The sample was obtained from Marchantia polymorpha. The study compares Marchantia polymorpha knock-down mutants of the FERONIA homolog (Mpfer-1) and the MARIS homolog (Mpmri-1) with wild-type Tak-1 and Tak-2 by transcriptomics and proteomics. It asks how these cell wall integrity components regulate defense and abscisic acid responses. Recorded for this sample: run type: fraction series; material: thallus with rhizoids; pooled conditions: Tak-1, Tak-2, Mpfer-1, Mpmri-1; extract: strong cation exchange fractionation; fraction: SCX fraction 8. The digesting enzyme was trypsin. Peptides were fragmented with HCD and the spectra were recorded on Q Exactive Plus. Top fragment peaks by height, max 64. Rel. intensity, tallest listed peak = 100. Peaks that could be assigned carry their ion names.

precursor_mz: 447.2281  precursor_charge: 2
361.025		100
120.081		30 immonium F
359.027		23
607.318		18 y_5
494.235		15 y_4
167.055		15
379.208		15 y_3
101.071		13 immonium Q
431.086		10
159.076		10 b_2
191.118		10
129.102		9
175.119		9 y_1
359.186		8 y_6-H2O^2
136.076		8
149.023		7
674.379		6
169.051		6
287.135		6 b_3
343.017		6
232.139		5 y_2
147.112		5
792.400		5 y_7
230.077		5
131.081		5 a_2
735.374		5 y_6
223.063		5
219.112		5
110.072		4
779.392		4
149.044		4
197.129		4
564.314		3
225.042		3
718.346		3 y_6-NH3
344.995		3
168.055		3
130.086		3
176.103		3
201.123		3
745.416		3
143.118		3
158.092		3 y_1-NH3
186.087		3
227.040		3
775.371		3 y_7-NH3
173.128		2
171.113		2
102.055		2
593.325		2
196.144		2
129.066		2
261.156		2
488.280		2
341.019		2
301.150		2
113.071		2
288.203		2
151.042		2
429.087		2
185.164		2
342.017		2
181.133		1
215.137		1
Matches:
* TGQLDFGR, probability 99%
PTMs: none
Chemical formula: C38H60N12O13
Monoisotopic mass: 892.4403 Da
Cleavages seen: 7 of 7
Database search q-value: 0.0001